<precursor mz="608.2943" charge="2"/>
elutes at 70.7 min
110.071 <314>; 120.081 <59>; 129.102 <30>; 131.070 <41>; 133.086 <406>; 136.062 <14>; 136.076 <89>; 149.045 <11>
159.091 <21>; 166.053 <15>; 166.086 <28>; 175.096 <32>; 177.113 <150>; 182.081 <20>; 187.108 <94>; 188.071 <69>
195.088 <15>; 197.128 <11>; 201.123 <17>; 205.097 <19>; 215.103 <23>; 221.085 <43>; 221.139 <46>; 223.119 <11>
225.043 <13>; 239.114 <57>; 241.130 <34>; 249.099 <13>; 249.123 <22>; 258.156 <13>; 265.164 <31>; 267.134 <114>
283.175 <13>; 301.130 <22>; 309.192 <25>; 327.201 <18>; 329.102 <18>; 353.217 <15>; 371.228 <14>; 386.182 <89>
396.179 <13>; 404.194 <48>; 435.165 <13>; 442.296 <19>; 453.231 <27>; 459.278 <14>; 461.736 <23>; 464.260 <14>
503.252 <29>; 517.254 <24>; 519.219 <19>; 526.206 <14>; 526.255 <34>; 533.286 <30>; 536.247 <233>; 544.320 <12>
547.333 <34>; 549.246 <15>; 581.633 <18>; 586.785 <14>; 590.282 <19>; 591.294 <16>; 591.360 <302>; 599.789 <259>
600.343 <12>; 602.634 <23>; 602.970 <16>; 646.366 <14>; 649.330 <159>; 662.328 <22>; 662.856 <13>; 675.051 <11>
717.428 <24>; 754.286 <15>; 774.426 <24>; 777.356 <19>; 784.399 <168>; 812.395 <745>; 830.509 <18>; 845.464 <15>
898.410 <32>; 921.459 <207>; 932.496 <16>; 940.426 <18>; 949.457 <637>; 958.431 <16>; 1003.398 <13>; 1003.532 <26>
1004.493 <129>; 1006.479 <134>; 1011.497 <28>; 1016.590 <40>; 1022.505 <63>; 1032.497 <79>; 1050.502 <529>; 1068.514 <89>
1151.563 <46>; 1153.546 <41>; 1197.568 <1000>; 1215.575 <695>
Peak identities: 110.071 imm H; 120.081 imm F; 136.076 imm Y; 166.086 y(1); 239.114 internal-HT; 241.130 b(2)-NH3; 249.123 y(2)-H2O; 258.156 b(2); 267.134 y(2); 301.130 internal-YH; 386.182 y(3)-H2O; 404.194 y(3); 519.219 b(4)-NH3; 536.247 b(4); 549.246 y(4)-H2O; 649.330 b(5); 662.328 y(5)-H2O; 777.356 y(6)-H2O; 784.399 a(6); 812.395 b(6); 921.459 a(7); 940.426 y(7)-H2O; 949.457 b(7); 958.431 y(7); 1022.505 a(8); 1032.497 b(8)-H2O; 1050.502 b(8); 1215.575 precursor
Hits:
  TRYDLYHTF (confidence 0.99)
Modified residues: none
Monoisotopic mass: 1214.5720 Da
Share of listed intensity explained: 53%
Bonds covered: 6 of 8
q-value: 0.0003
Order not shown by the fragments: T1-R2, Y3-D4

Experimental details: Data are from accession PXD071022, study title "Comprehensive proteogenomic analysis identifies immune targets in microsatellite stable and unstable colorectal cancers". Biological source: Homo sapiens. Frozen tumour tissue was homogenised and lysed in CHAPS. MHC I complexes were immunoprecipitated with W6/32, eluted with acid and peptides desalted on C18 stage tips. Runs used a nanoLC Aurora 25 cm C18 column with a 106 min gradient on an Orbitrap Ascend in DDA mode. The peptides were measured without protease digestion. Instrument | Orbitrap Ascend.